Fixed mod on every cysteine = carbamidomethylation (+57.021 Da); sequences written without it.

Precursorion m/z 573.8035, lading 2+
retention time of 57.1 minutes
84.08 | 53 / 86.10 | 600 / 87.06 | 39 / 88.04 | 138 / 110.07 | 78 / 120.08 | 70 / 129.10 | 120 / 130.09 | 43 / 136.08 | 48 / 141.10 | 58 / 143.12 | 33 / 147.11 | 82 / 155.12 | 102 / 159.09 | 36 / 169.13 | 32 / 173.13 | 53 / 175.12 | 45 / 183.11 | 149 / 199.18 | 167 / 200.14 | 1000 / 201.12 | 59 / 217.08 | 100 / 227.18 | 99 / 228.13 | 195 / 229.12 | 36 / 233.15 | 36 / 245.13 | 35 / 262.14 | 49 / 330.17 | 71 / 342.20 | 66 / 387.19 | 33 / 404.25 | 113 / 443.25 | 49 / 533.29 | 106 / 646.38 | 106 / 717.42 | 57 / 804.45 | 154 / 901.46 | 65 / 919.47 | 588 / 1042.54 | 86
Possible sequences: {"NIDSAIEGSLK": "99%"}
Mass error: -0.3 ppm; Backbone bonds with an ion: 7 of 10; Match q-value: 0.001; Source protein: Aldo/keto reductase (F7D13_14180, A0ABX6EJX9); Measured neutral mass: 1145.592 Da; Stretches of unproven order: N1-I2, G8-L10
Ions assigned:
84.08 | 53 [K-NH3 immonium] / 86.10 | 600 [L/I immonium] / 87.06 | 39 [a1] / 88.04 | 138 [D immonium] / 110.07 | 78 [?] / 120.08 | 70 [?] / 129.10 | 120 [y1-H2O] / 130.09 | 43 [y1-NH3] / 136.08 | 48 [?] / 141.10 | 58 [?] / 143.12 | 33 [?] / 147.11 | 82 [y1] / 155.12 | 102 [?] / 159.09 | 36 [?] / 169.13 | 32 [?] / 173.13 | 53 [SL-CO internal] / 175.12 | 45 [?] / 183.11 | 149 [SL-H2O internal] / 199.18 | 167 [?] / 200.14 | 1000 [a2] / 201.12 | 59 [SL internal] / 217.08 | 100 [?] / 227.18 | 99 [?] / 228.13 | 195 [b2] / 229.12 | 36 [ID internal] / 233.15 | 36 [?] / 245.13 | 35 [?] / 262.14 | 49 [?] / 330.17 | 71 [?] / 342.20 | 66 [?] / 387.19 | 33 [IDSA internal] / 404.25 | 113 [y4] / 443.25 | 49 [?] / 533.29 | 106 [y5] / 646.38 | 106 [y6] / 717.42 | 57 [y7] / 804.45 | 154 [y8] / 901.46 | 65 [y9-H2O] / 919.47 | 588 [y9] / 1042.54 | 86 [?]

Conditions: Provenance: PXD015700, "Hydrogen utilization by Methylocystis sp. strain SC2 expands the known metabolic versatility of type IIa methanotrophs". The sample originates from Methylocystis hydrogenophila. Experimental condition: strain: SC2; material: cells. The enzyme used for digestion was trypsin. MS instrument: Q Exactive.